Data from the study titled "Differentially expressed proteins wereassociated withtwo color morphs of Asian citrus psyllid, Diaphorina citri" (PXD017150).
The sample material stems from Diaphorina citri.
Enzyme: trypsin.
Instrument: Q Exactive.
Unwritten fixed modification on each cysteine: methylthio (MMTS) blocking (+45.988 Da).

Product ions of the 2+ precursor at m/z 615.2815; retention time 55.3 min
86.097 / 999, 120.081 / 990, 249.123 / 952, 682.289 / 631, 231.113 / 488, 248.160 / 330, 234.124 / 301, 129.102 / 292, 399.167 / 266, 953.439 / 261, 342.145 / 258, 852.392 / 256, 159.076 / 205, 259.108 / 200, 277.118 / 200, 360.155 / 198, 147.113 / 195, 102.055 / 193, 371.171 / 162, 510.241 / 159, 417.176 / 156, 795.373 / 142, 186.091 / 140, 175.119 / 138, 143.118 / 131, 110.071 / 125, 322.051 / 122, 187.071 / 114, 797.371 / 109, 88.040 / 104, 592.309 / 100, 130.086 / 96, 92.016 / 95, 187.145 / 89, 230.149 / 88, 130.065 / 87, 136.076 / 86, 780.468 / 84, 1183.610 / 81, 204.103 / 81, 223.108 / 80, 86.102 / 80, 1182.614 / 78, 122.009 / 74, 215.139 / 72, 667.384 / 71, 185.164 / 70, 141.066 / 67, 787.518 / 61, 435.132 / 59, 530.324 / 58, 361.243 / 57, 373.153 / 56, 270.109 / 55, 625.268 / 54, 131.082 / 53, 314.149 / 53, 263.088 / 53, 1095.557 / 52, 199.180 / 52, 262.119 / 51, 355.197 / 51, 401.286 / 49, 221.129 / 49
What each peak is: 147.113 y1+ +K, 248.160 y2+ +T, 361.243 y3+ +L, 510.241 y4+ +C, 625.268 y5+ +D, 682.289 y6+ +G, 795.373 y7+ +L, 852.392 y8+ +G, 953.439 y9+ +T, 277.118 b2+ +EF, 129.102 y1-H2O+, 130.086 y1-NH3+, 230.149 y2-H2O+, 259.108 b2-H2O+, 360.155 b3-H2O+, 417.176 b4-H2O+, 102.055 a1+, 249.123 a2+, 131.082 int. TG-CO, 141.066 int. TG-H2O, 159.076 int. TG, 187.145 int. LT-CO, 215.139 int. LT, 263.088 int. CL, 322.051 int. GDC, 86.097 Imm-L/I, 88.040 Imm-D, 120.081 Imm-F
Potential peptides: {"EFTGLGDCLTK": 0.99}
Modifications: only the fixed ones; Molecular formula: C52H84N12O18S2; Calculated mass: 1228.5468 Da; Explained intensity: 65%; Bond coverage: 9 of 10; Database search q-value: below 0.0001; Measured neutral mass: 1228.548 Da; Order taken from the database: E1-F2
Apparently also in the isolation window: NFGETISGEELHEILR (3+, m/z 615.31): 175.119 y1+, 262.119 b2+, 401.286 y3+, 667.384 y5+, 780.468 y6+, 1182.614 y10+